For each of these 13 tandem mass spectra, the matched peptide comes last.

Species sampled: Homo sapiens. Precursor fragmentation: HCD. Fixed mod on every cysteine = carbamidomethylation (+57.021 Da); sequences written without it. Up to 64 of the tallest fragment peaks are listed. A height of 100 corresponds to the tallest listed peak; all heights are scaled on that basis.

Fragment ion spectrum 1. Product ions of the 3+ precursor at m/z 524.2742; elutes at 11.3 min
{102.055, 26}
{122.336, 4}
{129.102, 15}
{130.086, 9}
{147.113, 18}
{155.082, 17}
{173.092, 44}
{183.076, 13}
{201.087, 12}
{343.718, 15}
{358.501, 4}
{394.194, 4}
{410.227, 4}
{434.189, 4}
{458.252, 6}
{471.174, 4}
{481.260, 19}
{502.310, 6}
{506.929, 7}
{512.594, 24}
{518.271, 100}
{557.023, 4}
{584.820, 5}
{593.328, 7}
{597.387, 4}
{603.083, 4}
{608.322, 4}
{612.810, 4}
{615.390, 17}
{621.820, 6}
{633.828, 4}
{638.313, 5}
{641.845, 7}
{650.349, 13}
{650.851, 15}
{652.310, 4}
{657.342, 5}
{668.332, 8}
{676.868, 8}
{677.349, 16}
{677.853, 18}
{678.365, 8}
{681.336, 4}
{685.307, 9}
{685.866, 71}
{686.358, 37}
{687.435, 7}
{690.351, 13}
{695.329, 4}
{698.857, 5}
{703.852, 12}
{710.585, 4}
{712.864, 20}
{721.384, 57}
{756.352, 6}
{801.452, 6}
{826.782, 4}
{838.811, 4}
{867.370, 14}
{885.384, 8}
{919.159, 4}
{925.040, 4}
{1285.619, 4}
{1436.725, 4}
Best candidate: EAANRNNDALRQAK
Probability correct: 99%
Molecular formula: C62H107N25O23
Taxon: Homo sapiens
Measured neutral mass: 1569.801 Da
Matched peaks:
147.113: y1 +K
502.310: y4 +RQA
615.390: y5 +L
343.718: y6^2 +A
801.452: y7 +D
458.252: y8^2 +N
593.328: y10^2 +RN
650.349: y11^2 +N
685.866: y12^2 +A
721.384: y13^2 +A
481.260: y13^3
201.087: b2 +EA
885.384: b8
712.864: b13^2
129.102: y1-18
130.086: y1-17
584.820: y10-17^2
676.868: y12-18^2
677.349: y12-17^2
183.076: b2-18
867.370: b8-18
434.189: b8-18^2
668.332: b12-18^2
703.852: b13-18^2
102.055: a1
173.092: a2
518.271: prec-18^3
650.851: y11^2 M+1
677.853: y12-17^2 M+1

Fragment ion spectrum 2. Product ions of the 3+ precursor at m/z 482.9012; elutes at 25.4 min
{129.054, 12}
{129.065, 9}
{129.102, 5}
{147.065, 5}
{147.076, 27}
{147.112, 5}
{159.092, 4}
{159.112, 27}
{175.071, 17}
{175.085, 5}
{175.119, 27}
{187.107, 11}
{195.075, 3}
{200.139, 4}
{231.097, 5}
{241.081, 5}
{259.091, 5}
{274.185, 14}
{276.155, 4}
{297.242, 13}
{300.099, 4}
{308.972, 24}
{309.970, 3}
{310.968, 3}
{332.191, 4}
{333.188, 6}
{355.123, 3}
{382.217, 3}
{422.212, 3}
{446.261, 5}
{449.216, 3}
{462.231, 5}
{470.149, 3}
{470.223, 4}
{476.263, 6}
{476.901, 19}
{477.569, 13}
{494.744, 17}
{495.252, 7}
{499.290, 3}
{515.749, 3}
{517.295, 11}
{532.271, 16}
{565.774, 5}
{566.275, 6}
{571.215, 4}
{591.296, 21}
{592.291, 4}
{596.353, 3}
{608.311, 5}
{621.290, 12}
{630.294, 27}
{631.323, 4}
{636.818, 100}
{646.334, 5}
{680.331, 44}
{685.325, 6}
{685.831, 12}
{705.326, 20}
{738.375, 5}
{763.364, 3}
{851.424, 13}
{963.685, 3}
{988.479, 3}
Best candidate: SSGNLHGYVAEGGAK
Probability correct: 99%
Molecular formula: C61H95N19O22
Taxon: Homo sapiens
Measured neutral mass: 1445.682 Da
Matched peaks:
147.112: y1 +K
332.191: y4 +GGA
532.271: y6 +AE
851.424: y9 +GYV
988.479: y10 +H
494.744: y10^2
608.311: y12^2 +NL
636.818: y13^2 +G
680.331: y14^2 +S
175.071: b2 +SS
129.102: y1-18
200.139: y2-18
449.216: b9-18^2
147.076: a2
476.901: prec-18^3
422.212: int GNLH

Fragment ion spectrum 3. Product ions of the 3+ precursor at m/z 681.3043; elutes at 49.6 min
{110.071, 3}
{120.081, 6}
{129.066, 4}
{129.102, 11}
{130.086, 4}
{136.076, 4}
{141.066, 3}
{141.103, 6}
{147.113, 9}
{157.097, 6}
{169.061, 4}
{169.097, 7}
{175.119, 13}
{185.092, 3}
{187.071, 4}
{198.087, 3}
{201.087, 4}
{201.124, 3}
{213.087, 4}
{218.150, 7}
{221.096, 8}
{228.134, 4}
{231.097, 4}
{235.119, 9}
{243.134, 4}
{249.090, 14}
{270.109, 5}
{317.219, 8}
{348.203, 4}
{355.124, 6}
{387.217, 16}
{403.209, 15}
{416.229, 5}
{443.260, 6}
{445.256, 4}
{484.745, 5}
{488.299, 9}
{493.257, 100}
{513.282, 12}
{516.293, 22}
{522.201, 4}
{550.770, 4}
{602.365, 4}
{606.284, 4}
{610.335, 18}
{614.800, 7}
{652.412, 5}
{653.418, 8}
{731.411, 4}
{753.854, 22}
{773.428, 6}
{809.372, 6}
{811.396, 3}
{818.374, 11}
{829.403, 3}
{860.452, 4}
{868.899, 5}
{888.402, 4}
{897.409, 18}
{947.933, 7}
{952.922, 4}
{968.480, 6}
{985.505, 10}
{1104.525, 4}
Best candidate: M(ox)TGTEFMQDPDEEALRR
Probability correct: 99%
Molecular formula: C83H132N24O32S2
Taxon: Homo sapiens
Measured neutral mass: 2040.891 Da
Matched peaks:
175.119: y1 +R
773.428: y6
387.217: y6^2
985.505: y8 +PD
493.257: y8^2
550.770: y9^2 +D
614.800: y10^2 +Q
753.854: y12^2 +FM
818.374: y13^2 +E
868.899: y14^2 +T
897.409: y15^2 +G
947.933: y16^2 +T
249.090: b2 +M(ox)T
968.480: y8-17
484.745: y8-17^2
606.284: y10-17^2
809.372: y13-18^2
888.402: y15-18^2
185.092: b2-64
221.096: a2
201.087: int EA
213.087: int DP
231.097: int TE
522.201: int FMQD
120.081: imm. F

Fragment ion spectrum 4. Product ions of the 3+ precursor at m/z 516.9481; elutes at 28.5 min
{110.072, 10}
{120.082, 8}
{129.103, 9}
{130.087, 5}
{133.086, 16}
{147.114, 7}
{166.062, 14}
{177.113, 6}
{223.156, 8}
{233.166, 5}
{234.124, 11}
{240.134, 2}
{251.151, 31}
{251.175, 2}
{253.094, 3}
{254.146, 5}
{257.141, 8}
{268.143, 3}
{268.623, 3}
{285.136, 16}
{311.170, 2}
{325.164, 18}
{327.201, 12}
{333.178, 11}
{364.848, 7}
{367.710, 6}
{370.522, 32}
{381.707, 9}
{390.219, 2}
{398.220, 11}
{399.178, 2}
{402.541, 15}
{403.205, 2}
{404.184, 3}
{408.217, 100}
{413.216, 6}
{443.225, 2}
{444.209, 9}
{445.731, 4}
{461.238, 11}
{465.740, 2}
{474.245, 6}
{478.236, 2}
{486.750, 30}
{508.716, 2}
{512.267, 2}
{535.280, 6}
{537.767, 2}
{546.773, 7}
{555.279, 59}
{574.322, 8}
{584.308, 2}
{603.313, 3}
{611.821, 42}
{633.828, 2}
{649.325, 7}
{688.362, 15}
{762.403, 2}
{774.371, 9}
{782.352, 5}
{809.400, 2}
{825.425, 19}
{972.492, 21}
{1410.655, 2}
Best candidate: LGRIHFHNLQGEK
Probability correct: 90%
Molecular formula: C69H109N23O18
Taxon: Homo sapiens
Measured neutral mass: 1547.822 Da
Matched peaks:
147.114: y1 +K
333.178: y3 +GE
461.238: y4 +Q
574.322: y5 +L
688.362: y6 +N
825.425: y7 +H
413.216: y7^2
972.492: y8 +F
486.750: y8^2
555.279: y9^2 +H
611.821: y10^2 +I
408.217: y10^3
129.103: y1-18
130.087: y1-17
443.225: y4-18
444.209: y4-17
478.236: y8-17^2
546.773: y9-17^2
603.313: y10-17^2
398.220: int IHF
399.178: int FHN
512.267: int FHNL
535.280: int IHFH
110.072: imm. H
120.082: imm. F

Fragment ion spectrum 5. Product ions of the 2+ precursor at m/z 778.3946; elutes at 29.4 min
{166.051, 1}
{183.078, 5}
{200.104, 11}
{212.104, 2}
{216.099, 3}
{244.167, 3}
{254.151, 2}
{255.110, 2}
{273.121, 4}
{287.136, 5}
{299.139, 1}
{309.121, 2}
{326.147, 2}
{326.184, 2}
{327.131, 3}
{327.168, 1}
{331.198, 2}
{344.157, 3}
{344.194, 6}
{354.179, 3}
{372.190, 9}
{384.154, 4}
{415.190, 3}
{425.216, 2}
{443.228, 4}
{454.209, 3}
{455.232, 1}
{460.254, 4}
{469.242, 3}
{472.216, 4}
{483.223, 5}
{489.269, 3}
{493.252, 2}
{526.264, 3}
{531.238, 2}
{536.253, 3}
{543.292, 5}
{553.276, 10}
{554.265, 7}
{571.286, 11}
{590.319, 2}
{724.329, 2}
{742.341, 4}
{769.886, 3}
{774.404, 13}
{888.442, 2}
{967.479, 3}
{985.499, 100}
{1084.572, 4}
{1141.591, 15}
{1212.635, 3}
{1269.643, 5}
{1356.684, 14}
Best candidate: AQSGAGVPNPSTSASPK
Probability correct: 99%
Molecular formula: C64H106N20O25
Taxon: Homo sapiens
Measured neutral mass: 1554.775 Da
Matched peaks:
244.167: y2 +PK
331.198: y3 +S
489.269: y5 +SA
590.319: y6 +T
774.404: y8 +PS
888.442: y9 +N
985.499: y10 +P
493.252: y10^2
1084.572: y11 +V
1141.591: y12 +G
1212.635: y13 +A
1269.643: y14 +G
1356.684: y15 +S
200.104: b2 +AQ
287.136: b3 +S
344.157: b4 +G
415.190: b5 +A
472.216: b6 +G
571.286: b7 +V
967.479: y10-18
183.078: b2-17
326.147: b4-18
327.131: b4-17
454.209: b6-18
553.276: b7-18
554.265: b7-17
543.292: a7
769.886: prec-17^2
212.104: int PN
216.099: int QS
254.151: int GVP
255.110: int QSG-18
273.121: int QSG
299.139: int NPS

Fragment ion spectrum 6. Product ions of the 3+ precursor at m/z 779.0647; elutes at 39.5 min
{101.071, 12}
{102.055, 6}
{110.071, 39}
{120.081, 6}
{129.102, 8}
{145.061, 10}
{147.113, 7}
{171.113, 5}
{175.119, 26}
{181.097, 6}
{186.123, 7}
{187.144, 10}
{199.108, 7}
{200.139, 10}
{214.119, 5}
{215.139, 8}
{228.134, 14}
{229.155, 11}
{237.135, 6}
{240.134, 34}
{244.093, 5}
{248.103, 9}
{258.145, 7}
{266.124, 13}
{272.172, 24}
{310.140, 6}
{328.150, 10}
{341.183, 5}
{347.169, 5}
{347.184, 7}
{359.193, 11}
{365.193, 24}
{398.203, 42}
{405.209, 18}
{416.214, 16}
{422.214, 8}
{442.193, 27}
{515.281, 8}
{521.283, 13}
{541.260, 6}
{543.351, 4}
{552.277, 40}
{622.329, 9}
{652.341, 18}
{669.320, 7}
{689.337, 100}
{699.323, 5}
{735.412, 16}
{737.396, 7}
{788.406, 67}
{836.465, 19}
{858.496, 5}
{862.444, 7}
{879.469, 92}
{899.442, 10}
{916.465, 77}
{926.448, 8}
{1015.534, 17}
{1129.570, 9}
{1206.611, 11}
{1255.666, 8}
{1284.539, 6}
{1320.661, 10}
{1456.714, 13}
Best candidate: (carb)-TLTGVHQVPTENVQVHFTER
Probability correct: 99%
Molecular formula: C101H159N31O33
Taxon: Homo sapiens
Measured neutral mass: 2334.172 Da
Matched peaks:
175.119: y1 +R
405.209: y3 +TE
552.277: y4 +F
689.337: y5 +H
788.406: y6 +V
916.465: y7 +Q
1015.534: y8 +V
1129.570: y9 +N
1456.714: y12 +PTE
145.061: b1 +(carb)-T
258.145: b2 +L
359.193: b3 +T
416.214: b4 +G
515.281: b5 +V
652.341: b6 +H
879.469: b8 +QV
1206.611: b11 +PTE
1320.661: b12 +N
899.442: y7-17
240.134: b2-18
341.183: b3-18
398.203: b4-18
862.444: b8-17
171.113: int PT-28
181.097: int PT-18
186.123: int NV-28
187.144: int LT-28
199.108: int PT
200.139: int QV-28
214.119: int NV
215.139: int LT
228.134: int QV
237.135: int VH
244.093: int EN
266.124: int HQ
310.140: int PTE-18
328.150: int PTE
365.193: int VHQ
422.214: int GVHQ
442.193: int PTEN
541.260: int PTENV
669.320: int PTENVQ
101.071: imm. Q
102.055: imm. E
110.071: imm. H
120.081: imm. F

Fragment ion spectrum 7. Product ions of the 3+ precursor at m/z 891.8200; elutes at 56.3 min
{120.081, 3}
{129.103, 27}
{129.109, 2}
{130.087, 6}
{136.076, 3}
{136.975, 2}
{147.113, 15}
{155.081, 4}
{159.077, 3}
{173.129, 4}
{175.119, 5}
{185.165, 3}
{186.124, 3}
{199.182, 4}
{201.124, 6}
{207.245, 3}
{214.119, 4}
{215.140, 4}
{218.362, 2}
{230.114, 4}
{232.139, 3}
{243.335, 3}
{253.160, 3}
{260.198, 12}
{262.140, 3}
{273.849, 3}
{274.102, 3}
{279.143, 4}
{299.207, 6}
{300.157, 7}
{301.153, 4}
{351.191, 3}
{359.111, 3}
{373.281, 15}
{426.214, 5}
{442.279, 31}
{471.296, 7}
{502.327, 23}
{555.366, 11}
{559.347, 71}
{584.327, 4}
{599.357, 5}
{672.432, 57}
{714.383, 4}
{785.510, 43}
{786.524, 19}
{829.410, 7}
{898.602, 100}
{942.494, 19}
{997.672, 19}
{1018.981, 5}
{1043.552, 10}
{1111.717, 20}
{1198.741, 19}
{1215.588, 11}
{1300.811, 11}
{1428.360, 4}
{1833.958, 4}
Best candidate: KVATAQDDITGDGTTSNVLIIGELLK selected as M+1
Probability correct: 90%
Molecular formula: C115H198N30O42
Taxon: Homo sapiens
Measured neutral mass: 2672.438 Da (M+1 peak)
Matched peaks:
147.113: y1 +K
260.198: y2 +L
373.281: y3 +L
502.327: y4 +E
559.347: y5 +G
672.432: y6 +I
785.510: y7 +I
898.602: y8 +L
997.672: y9 +V
1111.717: y10 +N
1198.741: y11 +S
299.207: b3 +KVA
471.296: b5 +TA
599.357: b6 +Q
714.383: b7 +D
829.410: b8 +D
942.494: b9 +I
1043.552: b10 +T
1215.588: b12 +GD
129.103: y1-18
130.087: y1-17
159.077: int TG
186.124: int NV-28
214.119: int NV
215.140: int IT
300.157: int IGE
301.153: int TAQ

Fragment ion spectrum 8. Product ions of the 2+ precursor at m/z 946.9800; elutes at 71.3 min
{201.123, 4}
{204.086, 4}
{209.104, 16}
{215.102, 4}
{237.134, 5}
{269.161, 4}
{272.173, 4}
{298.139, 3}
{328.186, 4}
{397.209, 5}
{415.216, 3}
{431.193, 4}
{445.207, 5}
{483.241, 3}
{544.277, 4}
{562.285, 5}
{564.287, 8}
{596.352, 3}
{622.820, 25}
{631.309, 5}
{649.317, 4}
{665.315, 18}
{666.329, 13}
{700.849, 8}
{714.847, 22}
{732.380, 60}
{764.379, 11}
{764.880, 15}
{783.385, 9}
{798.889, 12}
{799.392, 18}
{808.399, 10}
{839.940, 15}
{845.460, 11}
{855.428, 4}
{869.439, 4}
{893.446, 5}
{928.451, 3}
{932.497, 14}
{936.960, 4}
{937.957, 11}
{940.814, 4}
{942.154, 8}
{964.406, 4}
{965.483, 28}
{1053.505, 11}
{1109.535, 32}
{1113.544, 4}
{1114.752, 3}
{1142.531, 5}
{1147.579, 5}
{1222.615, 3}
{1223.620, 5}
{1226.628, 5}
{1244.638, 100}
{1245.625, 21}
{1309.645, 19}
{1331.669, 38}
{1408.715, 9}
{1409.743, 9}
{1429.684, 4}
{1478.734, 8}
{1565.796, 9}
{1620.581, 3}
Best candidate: VDLSFSPSQSLPASHAHL
Probability correct: 99%
Molecular formula: C84H129N23O27
Taxon: Homo sapiens
Measured neutral mass: 1891.945 Da
Matched peaks:
269.161: y2 +HL
564.287: y5 +SHA
732.380: y7 +PA
845.460: y8 +L
932.497: y9 +S
1147.579: y11 +SQ
1244.638: y12 +P
622.820: y12^2
1331.669: y13 +S
666.329: y13^2
1478.734: y14 +F
783.385: y15^2 +S
215.102: b2 +VD
328.186: b3 +L
415.216: b4 +S
562.285: b5 +F
649.317: b6 +S
1226.628: y12-18
397.209: b4-18
544.277: b5-18
631.309: b6-18
201.123: int LS
209.104: int HA

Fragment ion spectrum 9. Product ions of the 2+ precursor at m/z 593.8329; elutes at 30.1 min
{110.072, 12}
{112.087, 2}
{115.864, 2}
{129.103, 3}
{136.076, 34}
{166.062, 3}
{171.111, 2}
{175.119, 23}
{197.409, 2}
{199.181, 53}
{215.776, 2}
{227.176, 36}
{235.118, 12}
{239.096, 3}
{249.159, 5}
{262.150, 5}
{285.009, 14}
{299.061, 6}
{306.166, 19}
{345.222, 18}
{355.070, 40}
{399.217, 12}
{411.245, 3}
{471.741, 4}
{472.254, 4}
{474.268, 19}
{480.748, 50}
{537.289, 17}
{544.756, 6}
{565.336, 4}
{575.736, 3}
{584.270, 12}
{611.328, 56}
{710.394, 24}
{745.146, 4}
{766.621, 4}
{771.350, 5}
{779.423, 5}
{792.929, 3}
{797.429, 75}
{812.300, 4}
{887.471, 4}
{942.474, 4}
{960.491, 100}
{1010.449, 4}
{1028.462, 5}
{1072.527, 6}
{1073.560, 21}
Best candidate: LLYSVHEGIR
Probability correct: 99%
Molecular formula: C54H87N15O15
Taxon: Homo sapiens
Measured neutral mass: 1185.651 Da
Matched peaks:
175.119: y1 +R
345.222: y3 +GI
474.268: y4 +E
611.328: y5 +H
306.166: y5^2
710.394: y6 +V
797.429: y7 +S
399.217: y7^2
960.491: y8 +Y
480.748: y8^2
1073.560: y9 +L
537.289: y9^2
227.176: b2 +LL
779.423: y7-18
942.474: y8-18
471.741: y8-18^2
199.181: a2
171.111: int GI
110.072: imm. H
112.087: imm. R-17
136.076: imm. Y

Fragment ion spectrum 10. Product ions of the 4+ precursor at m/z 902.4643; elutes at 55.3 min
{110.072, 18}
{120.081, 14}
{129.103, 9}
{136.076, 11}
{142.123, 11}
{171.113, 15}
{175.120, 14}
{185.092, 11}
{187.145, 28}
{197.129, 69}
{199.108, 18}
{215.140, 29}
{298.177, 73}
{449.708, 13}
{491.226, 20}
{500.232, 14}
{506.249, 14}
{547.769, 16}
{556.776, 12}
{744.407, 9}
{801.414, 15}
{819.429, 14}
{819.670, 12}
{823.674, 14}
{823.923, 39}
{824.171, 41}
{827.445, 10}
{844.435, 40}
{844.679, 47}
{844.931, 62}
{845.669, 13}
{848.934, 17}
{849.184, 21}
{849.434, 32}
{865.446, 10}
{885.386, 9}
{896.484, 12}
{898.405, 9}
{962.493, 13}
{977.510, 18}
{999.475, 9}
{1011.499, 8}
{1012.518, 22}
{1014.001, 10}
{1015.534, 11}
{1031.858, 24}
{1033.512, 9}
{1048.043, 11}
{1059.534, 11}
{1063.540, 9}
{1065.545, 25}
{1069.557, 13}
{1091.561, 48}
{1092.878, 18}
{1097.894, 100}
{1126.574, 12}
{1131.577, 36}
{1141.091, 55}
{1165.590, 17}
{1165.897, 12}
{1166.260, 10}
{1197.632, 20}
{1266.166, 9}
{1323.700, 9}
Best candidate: LTTPTYGDLNHLVSATM(ox)SGVTTSLRFPGQLNADL
Probability correct: 90%
Molecular formula: C157H252N42O53S
Taxon: Homo sapiens
Measured neutral mass: 3605.828 Da
Matched peaks:
827.445: y8
1012.518: y19^2
1048.043: y20^2 +A
1091.561: y21^2 +S
1141.091: y22^2 +V
1197.632: y23^2 +L
1266.166: y24^2 +H
844.435: y24^3
977.510: y28^3
1031.858: y29^3 +Y
1065.545: y30^3 +T
1097.894: y31^3 +P
823.674: y31^4
1131.577: y32^3 +T
848.934: y32^4
215.140: b2 +LT
962.493: b9
197.129: b2-18
298.177: b3-18
187.145: a2
171.113: int TP-28
199.108: int TP
110.072: imm. H
120.081: imm. F
136.076: imm. Y
823.923: y31^4 M+1
824.171: y31^4 M+2
849.184: y32^4 M+1
849.434: y32^4 M+2

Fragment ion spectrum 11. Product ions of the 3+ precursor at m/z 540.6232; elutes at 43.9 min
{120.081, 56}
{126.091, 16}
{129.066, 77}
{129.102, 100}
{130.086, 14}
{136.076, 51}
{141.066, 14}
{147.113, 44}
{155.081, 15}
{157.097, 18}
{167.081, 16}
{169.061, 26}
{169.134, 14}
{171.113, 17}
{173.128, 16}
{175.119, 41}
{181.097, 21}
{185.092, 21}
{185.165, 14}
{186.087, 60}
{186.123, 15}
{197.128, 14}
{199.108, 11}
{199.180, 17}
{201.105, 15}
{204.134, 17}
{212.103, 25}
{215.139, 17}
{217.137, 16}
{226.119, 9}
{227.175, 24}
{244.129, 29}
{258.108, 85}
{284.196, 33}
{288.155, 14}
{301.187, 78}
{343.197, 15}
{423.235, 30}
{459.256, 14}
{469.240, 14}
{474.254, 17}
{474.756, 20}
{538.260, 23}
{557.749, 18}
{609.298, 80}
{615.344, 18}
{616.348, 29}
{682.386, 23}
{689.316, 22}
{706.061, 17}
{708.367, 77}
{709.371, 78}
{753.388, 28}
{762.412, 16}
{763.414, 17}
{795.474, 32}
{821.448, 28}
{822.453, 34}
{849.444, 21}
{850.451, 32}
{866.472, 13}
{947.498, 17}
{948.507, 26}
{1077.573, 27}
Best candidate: (ac)-PKFKMPSFGVSAPGK
Probability correct: 90%
Molecular formula: C76H118N18O19S
Taxon: Homo sapiens
Measured neutral mass: 1618.848 Da
Matched peaks:
147.113: y1 +K
204.134: y2 +G
301.187: y3 +P
459.256: y5 +SA
615.344: y7 +GV
762.412: y8 +F
849.444: y9 +S
129.102: y1-18
130.086: y1-17
186.123: y2-18
120.081: imm. F

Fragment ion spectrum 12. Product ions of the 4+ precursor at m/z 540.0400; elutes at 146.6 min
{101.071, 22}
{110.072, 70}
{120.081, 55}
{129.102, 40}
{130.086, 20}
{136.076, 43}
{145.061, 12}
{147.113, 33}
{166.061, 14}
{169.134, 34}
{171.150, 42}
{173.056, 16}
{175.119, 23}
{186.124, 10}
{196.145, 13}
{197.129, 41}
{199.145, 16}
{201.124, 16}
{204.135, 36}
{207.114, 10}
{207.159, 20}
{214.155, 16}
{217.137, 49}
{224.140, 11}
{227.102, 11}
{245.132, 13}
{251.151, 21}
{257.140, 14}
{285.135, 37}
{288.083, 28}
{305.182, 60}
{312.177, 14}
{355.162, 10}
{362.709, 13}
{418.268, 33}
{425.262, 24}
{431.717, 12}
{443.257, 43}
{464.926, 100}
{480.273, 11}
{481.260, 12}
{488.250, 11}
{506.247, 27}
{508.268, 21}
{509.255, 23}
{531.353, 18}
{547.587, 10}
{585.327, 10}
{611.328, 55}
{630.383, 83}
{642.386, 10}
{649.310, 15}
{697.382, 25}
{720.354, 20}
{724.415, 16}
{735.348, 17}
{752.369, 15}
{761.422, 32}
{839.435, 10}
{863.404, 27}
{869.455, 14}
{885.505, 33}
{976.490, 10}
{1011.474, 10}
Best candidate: (ac)-RAGTYRQLFHPEQLITGK
Probability correct: 90%
Molecular formula: C97H153N29O27
Taxon: Homo sapiens
Measured neutral mass: 2156.131 Da
Matched peaks:
147.113: y1 +K
204.135: y2 +G
305.182: y3 +T
418.268: y4 +I
531.353: y5 +L
885.505: y8 +PEQ
443.257: y8^2
129.102: y1-18
130.086: y1-17
186.124: y2-18
201.124: y4-17^2
642.386: y6-17
697.382: y12-17^2
355.162: int PEQ
101.071: imm. Q
110.072: imm. H
120.081: imm. F
136.076: imm. Y

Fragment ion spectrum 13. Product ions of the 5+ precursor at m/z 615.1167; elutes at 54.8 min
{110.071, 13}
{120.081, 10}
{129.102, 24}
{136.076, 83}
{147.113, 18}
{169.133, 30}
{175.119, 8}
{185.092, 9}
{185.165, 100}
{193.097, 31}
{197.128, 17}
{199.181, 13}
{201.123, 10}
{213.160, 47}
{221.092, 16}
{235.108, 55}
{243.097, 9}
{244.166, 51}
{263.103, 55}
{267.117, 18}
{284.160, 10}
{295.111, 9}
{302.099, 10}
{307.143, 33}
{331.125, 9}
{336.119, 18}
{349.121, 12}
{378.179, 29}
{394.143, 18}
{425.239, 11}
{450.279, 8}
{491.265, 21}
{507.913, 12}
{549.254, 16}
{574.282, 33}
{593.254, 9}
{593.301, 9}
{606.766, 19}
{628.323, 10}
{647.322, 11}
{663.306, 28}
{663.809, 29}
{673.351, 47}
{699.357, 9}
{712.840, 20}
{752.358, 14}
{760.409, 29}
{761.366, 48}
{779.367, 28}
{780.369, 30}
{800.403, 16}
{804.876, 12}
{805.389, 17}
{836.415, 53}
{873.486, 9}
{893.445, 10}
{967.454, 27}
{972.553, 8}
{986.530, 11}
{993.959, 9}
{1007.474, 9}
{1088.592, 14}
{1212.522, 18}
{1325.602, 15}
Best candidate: VIILNHPGQISAGYSPVIDCHTAHIACK
Probability correct: 99%
Molecular formula: C135H215N39O39S2
Taxon: Homo sapiens
Measured neutral mass: 3070.547 Da
Matched peaks:
147.113: y1 +K
307.143: y2 +C
378.179: y3 +A
491.265: y4 +I
628.323: y5 +H
699.357: y6 +A
800.403: y7 +T
549.254: y9^2 +CH
1212.522: y10 +D
606.766: y10^2
1325.602: y11 +I
663.306: y11^2
712.840: y12^2 +V
761.366: y13^2 +P
507.913: y13^3
804.876: y14^2 +S
993.959: y18^2
213.160: b2 +VI
972.553: b9
129.102: y1-18
752.358: y13-18^2
185.165: a2
169.133: int PV-28
185.092: int SP
193.097: int GY-28
197.128: int PV
201.123: int IS
221.092: int GY
284.160: int SPV
425.239: int PVID
110.071: imm. H
136.076: imm. Y
663.809: y11^2 M+1